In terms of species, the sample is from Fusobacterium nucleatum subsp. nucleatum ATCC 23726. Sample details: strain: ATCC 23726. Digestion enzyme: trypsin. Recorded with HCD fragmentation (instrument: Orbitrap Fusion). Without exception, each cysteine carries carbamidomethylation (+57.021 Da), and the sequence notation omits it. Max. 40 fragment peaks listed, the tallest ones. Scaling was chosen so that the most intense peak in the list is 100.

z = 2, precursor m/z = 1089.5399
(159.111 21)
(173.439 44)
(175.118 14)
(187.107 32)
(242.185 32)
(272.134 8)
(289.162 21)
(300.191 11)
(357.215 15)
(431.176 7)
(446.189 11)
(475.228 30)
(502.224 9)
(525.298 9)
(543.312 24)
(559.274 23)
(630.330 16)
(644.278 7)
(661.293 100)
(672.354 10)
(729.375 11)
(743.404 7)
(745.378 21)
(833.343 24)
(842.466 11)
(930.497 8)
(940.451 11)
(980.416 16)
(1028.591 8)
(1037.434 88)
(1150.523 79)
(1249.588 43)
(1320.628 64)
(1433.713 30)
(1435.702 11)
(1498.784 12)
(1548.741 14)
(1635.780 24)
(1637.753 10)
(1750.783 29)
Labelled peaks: 175.12 y1 +R, 289.16 y2 +N, 475.23 y4 +GE, 661.29 y6 +GE, 833.34 y8 +GD, 980.42 y9 +F, 1037.43 y10 +G, 1150.52 y11 +L, 1249.59 y12 +V, 1320.63 y13 +A, 1433.71 y14 +I, 1548.74 y15 +D, 1635.78 y16 +S, 1750.78 y17 +D, 187.11 b2 +SV, 300.19 b3 +L, 543.31 b5 +KD, 745.38 b7 +SD, 272.13 y2-NH3, 644.28 y6-NH3, 525.30 b5-H2O, 159.11 a2, 357.22 int LKD, 446.19 int KDSD
Best candidate: SVLKDSDIAVLGFGDGEGENR (prob. 0.99)
Modified residues: none
Monoisotopic mass: 2177.0600 Da
Explained intensity: 76%
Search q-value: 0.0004
Protein's organism: Fusobacterium nucleatum
Residues the ladder does not order: S1-V2, G14-D15, G16-E17, G18-E19